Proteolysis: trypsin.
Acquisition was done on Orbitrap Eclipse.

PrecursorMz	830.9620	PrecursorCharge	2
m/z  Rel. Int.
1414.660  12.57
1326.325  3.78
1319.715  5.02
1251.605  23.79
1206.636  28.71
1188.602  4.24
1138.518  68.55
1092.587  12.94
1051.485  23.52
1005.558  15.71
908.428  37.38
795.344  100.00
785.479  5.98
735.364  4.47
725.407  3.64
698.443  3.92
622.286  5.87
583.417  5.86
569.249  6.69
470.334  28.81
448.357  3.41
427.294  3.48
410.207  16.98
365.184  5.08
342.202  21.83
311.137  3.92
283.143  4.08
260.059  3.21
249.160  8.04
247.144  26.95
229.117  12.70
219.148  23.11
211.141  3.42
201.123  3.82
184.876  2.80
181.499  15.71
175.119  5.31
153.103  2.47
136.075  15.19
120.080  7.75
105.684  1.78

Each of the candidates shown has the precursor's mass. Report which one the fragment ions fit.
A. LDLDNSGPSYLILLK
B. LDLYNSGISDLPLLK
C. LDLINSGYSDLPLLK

C.

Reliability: high
What each peak is: 470.33 -> y4, 583.42 -> y5, 698.44 -> y6, 785.48 -> y7, 1005.56 -> y9, 1092.59 -> y10, 1206.64 -> y11, 1319.72 -> y12, 229.12 -> b2, 342.20 -> b3, 201.12 -> a2, 136.08 -> Y immonium